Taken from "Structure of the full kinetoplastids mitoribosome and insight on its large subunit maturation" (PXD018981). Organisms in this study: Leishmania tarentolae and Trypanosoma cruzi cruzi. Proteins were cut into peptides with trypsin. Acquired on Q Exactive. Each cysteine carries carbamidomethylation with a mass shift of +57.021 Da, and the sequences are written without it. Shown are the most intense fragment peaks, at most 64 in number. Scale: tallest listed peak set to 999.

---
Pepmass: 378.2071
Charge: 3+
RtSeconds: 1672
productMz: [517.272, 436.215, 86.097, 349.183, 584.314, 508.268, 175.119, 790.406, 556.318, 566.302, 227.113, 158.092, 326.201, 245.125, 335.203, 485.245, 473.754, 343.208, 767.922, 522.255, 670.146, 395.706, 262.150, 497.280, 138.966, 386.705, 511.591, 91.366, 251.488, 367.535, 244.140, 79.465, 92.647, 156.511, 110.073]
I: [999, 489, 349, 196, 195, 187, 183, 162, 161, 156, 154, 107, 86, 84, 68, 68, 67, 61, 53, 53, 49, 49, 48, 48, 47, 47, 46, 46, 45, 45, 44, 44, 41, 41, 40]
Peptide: VSRPGSLSSSR
Confidence: very high, 99%
PTMs: none
Elemental formula: C45H81N17O17
Calculated monoisotopic mass: 1131.5996 Da
Precursor error: -0.1 ppm
Intensity explained: 80%
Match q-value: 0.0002
Ions assigned:
y1+	175.12
y2+	262.15
y3+	349.18
y4+	436.22
y8+	790.41
y8++	395.71
y9++	473.75
y10++	517.27
b3+	343.21
b5+	497.28
b6+	584.31
y1-NH3+	158.09
y2-H2O+	244.14
y2-NH3+	245.13
y8-H2O++	386.71
y10-H2O++	508.27
b6-H2O+	566.30
a6+	556.32
imm(L/I)	86.10